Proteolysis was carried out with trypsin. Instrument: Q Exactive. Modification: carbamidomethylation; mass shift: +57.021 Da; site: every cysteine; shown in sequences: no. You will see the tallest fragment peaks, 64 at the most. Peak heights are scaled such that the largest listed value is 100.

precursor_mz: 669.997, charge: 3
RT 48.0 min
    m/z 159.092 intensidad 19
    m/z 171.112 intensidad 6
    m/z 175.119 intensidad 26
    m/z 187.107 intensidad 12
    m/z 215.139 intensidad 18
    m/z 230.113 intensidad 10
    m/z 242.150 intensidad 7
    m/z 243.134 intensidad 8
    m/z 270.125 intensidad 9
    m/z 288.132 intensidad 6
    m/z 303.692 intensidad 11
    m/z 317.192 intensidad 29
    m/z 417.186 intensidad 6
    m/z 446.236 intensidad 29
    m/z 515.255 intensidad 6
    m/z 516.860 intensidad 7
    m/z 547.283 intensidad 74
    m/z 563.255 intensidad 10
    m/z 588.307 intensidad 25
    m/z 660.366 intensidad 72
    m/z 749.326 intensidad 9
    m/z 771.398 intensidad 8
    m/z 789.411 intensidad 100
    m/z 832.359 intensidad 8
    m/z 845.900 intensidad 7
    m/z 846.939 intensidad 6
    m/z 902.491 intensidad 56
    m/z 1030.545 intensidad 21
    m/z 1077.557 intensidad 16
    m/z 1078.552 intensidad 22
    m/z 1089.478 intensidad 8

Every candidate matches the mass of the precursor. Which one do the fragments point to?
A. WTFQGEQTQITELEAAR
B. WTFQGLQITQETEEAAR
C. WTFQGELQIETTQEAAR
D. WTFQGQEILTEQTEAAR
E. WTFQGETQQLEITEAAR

E, namely WTFQGETQQLEITEAAR. Matched b and y ions: 9 for A, 5 for B, 6 for C, 6 for D and 11 for E.

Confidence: 99%
Labelled peaks: {"y1": 175.119, "y3": 317.192, "y4": 446.236, "y5": 547.283, "y6": 660.366, "y7": 789.411, "y8": 902.491, "y9": 1030.545, "b2": 288.132, "b4": 563.255, "b6": 749.326, "y7-H2O": 771.398, "b2-H2O": 270.125, "b3-H2O": 417.186, "b7-H2O": 832.359, "b9-NH3": 1089.478, "internal-IT": 215.139, "internal-TQ": 230.113, "internal-QL": 242.150, "internal-LE": 243.134, "imm W": 159.092}